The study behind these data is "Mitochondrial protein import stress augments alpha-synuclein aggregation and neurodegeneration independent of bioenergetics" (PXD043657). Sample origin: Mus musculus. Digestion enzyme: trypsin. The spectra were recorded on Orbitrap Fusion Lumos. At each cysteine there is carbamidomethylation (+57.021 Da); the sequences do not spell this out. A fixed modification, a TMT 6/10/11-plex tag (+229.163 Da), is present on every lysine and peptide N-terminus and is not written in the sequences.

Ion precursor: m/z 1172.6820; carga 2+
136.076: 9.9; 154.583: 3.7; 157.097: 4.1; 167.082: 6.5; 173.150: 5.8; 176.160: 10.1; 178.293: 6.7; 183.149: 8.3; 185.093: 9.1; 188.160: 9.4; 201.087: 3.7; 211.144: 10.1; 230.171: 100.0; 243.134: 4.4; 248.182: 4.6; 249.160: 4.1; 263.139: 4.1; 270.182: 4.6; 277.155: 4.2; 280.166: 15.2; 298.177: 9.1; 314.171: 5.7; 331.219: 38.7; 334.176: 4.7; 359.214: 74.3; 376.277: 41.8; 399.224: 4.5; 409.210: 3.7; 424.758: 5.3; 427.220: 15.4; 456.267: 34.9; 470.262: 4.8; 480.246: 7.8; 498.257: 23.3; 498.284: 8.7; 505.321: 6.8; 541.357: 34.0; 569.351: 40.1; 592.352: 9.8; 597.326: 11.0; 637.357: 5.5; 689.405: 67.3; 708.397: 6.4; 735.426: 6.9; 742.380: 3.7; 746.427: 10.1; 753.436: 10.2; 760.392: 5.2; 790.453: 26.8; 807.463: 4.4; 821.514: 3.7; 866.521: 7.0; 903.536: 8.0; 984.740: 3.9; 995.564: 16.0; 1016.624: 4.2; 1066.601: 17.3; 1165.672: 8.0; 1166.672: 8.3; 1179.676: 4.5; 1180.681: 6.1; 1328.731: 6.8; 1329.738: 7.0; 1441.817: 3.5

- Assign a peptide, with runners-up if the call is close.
  EPLPSLEAVYLITPSEK, 99%

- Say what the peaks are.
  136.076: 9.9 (Y immonium); 154.583: 3.7 (?); 157.097: 4.1 (internal PS-CO); 167.082: 6.5 (internal PS-H2O); 173.150: 5.8 (?); 176.160: 10.1 (?); 178.293: 6.7 (?); 183.149: 8.3 (internal PL-CO); 185.093: 9.1 (internal PS); 188.160: 9.4 (?); 201.087: 3.7 (internal EA); 211.144: 10.1 (internal PL); 230.171: 100.0 (whole tag); 243.134: 4.4 (internal LE); 248.182: 4.6 (?); 249.160: 4.1 (internal YL-CO); 263.139: 4.1 (internal VY); 270.182: 4.6 (?); 277.155: 4.2 (internal YL); 280.166: 15.2 (internal LPS-H2O); 298.177: 9.1 (internal LPS); 314.171: 5.7 (internal LEA); 331.219: 38.7 (a1); 334.176: 4.7 (internal AVY); 359.214: 74.3 (b1); 376.277: 41.8 (y1); 399.224: 4.5 (internal ITPS); 409.210: 3.7 (?); 424.758: 5.3 (?); 427.220: 15.4 (internal PSLE); 456.267: 34.9 (b2); 470.262: 4.8 (?); 480.246: 7.8 (?); 498.257: 23.3 (internal PSLEA); 498.284: 8.7 (?); 505.321: 6.8 (y2); 541.357: 34.0 (a3); 569.351: 40.1 (b3); 592.352: 9.8 (y3); 597.326: 11.0 (internal PSLEAV); 637.357: 5.5 (internal PLPSLE); 689.405: 67.3 (y4); 708.397: 6.4 (?); 735.426: 6.9 (b5-H2O); 742.380: 3.7 (?); 746.427: 10.1 (?); 753.436: 10.2 (b5); 760.392: 5.2 (?); 790.453: 26.8 (y5); 807.463: 4.4 (?); 821.514: 3.7 (?); 866.521: 7.0 (b6); 903.536: 8.0 (y6); 984.740: 3.9 (?); 995.564: 16.0 (b7); 1016.624: 4.2 (y7); 1066.601: 17.3 (b8); 1165.672: 8.0 (b9); 1166.672: 8.3 (b9 M+1); 1179.676: 4.5 (y8); 1180.681: 6.1 (y8 M+1); 1328.731: 6.8 (b10); 1329.738: 7.0 (b10 M+1); 1441.817: 3.5 (b11)